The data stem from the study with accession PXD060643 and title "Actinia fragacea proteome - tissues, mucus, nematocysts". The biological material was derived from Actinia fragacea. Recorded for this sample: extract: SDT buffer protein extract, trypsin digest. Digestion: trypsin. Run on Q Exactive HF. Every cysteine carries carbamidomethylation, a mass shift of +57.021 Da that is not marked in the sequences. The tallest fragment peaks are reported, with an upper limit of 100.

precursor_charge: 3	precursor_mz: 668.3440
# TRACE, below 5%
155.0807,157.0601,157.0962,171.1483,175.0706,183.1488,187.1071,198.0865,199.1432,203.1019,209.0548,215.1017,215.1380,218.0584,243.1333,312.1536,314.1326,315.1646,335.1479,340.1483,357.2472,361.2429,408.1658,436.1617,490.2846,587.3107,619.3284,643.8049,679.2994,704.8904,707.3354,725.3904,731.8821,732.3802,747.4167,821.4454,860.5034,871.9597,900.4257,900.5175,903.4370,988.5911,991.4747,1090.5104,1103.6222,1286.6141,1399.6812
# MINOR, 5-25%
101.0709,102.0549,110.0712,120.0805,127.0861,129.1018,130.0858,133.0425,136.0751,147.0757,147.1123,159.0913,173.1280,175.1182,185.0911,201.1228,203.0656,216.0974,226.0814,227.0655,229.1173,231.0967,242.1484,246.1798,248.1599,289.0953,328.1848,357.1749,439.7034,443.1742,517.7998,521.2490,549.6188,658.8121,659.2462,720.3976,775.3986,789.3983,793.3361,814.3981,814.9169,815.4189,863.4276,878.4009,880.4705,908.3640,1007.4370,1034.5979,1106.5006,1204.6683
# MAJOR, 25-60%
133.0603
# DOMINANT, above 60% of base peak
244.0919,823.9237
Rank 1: DQLPSEETDKLKEEITK, probability 99%
Mods: none
Calculated monoisotopic mass: 2002.0106 Da
Precursor mass error: -0.2 ppm
Backbone bonds with an ion: 14 of 16
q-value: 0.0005
Neutral mass: 2002.010 Da
Matched peaks: 147.1123 [y1], 248.1599 [y2], 361.2429 [y3], 490.2846 [y4], 619.3284 [y5], 747.4167 [y6], 860.5034 [y7], 988.5911 [y8], 1103.6222 [y9], 1204.6683 [y10], 731.8821 [y12++], 775.3986 [y13++], 823.9237 [y14++], 549.6188 [y14+++], 880.4705 [y15++], 587.3107 [y15+++], 244.0919 [b2], 357.1749 [b3], 129.1018 [y1-H2O], 130.0858 [y1-NH3], 814.9169 [y14-H2O++], 871.9597 [y15-NH3++], 226.0814 [b2-H2O], 227.0655 [b2-NH3], 340.1483 [b3-NH3], 216.0974 [a2], 157.0962 [internal PS-CO], 185.0911 [internal PS], 203.1019 [internal ET-CO], 215.1380 [internal IT], 231.0967 [internal ET], 242.1484 [internal QL], 243.1333 [internal EI], 314.1326 [internal PSE], 443.1742 [internal PSEE], 659.2462 [internal PSEETD], 101.0709 [imm(Q)], 102.0549 [imm(E)], 732.3802 [y12++ 13C], 815.4189 [y14-H2O++ 13C]